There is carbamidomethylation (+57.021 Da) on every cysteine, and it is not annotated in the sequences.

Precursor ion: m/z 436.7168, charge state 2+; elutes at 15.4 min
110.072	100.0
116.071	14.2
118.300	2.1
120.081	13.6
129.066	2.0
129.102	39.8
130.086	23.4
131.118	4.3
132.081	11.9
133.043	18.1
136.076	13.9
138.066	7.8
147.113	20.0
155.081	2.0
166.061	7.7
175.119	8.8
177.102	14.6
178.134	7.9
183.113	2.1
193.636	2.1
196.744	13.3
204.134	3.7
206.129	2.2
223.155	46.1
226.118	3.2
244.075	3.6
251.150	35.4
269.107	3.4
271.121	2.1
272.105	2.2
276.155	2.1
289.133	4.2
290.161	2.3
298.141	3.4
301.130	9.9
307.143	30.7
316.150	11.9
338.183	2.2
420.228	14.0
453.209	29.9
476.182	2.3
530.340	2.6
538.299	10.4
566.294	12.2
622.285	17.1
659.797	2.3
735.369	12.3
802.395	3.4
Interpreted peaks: [(110.07, "immonium H"), (129.10, "y1-H2O"), (130.09, "y1-NH3"), (133.04, "immonium C(cam)"), (147.11, "y1"), (223.16, "a2"), (251.15, "b2"), (289.13, "y2-H2O"), (298.14, "int LSD-H2O"), (307.14, "y2"), (316.15, "int LSD"), (338.18, "b3"), (420.23, "y3"), (453.21, "b4"), (476.18, "int SDLC"), (538.30, "a5"), (566.29, "b5"), (622.29, "y5"), (735.37, "y6")]
Plausible peptides:
1. HLSDLCK (prob. 99%)
Calculated mass: 871.4222 Da; Protein: Immunoglobulin J chain (JCHAIN, P01591); Protein positions: 86-92; Neutral mass: 871.419 Da; Specificity: one end was not made by the enzyme; Stretches of unproven order: none

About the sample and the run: Taxon: Homo sapiens. Sample conditions: material: sputum. Digestion was done with trypsin. Note that the instrument was Q Exactive HF.